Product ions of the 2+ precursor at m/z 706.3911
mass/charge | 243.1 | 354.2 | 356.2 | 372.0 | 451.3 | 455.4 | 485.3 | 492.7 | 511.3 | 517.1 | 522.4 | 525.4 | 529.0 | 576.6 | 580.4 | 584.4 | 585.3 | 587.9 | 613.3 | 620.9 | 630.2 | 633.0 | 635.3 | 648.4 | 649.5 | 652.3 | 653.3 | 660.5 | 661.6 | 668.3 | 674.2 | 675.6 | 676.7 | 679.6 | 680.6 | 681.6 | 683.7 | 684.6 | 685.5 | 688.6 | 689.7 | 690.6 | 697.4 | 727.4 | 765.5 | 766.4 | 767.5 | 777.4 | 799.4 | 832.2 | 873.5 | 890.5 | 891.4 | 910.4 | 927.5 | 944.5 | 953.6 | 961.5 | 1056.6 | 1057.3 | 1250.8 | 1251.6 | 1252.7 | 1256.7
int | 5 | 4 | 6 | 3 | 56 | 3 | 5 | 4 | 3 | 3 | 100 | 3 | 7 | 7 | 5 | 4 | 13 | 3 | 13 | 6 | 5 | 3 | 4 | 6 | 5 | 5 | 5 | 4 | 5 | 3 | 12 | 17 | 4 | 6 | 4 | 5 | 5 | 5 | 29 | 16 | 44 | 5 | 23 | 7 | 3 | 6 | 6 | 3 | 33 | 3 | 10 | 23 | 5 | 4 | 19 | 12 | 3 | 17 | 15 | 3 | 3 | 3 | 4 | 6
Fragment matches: 243.1: b(2), 356.2: b(3), 451.3: y(1), 485.3: b(4), 522.4: y(2), 585.3: y(7)²⁺ or a(5), 613.3: b(5), 685.5: y(3), 697.4: prec-H2O²⁺, 727.4: b(6), 799.4: y(4), 873.5: b(7)-NH3, 890.5: b(7), 891.4: b(7)+i, 927.5: y(5), 944.5: b(8)-NH3, 961.5: b(8), 1056.6: y(6)
Potential peptides:
- IEIEQNYAK[+304.2071] (0.99)
Modified residues: a TMTpro tag on K9
Molecular formula: C57[13C]7H103N13[15N]2O20
Calculated monoisotopic mass: 1410.7679 Da
Precursor error: -0.2 ppm
Share of listed intensity explained: 59%
Bonds covered: 7 of 8
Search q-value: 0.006
From protein: Formin-binding protein 1-like (FNBP1L, Q5T0N5)
Residues: 36-44
Observed mass: 1410.768 Da
Order not fixed by the main ion series: I1-E2

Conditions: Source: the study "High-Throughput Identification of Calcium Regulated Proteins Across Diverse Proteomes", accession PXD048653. Organism of origin: Homo sapiens. Sample details: strain: HEK293T; material: cell lysate, soluble fraction after heating; treatment: thermal gradient 42-62 °C (PISA); fraction: 3. Proteolysis was carried out with trypsin. Instrument used: Orbitrap Eclipse. Fragmentation used: CID. Expect fragment mass errors of up to 0.5 m/z.